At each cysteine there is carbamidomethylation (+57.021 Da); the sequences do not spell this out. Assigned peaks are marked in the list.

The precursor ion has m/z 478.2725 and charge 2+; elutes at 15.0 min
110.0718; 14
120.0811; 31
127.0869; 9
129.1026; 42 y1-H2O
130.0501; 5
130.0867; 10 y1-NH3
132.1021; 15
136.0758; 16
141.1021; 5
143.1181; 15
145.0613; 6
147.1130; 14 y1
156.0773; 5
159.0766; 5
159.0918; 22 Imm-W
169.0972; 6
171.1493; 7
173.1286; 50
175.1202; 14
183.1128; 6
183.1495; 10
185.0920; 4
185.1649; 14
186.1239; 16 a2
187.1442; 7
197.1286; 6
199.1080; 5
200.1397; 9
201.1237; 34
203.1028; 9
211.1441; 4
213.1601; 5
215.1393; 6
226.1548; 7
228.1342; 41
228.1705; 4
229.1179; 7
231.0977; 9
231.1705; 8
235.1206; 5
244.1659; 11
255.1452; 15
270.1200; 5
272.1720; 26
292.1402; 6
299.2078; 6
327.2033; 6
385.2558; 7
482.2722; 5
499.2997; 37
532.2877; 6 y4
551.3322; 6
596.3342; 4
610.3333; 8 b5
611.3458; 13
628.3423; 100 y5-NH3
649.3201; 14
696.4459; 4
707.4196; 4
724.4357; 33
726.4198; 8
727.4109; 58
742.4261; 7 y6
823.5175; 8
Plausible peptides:
1. NVPIWAQK - 80%
Observed mass: 954.530 Da

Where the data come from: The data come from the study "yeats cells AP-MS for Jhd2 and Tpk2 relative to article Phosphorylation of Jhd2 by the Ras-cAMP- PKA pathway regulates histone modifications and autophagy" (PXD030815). The sample under study is from Saccharomyces cerevisiae. Recorded for this sample: material: affinity-purified protein complexes from cell lysate; medium: YPD rich medium; time: grown to OD600 1.0; extract: anti-FLAG or IgG bead affinity purification, on-bead trypsin digest. Digestion enzyme: trypsin. MS2 spectra: HCD, acquired on Q Exactive HF.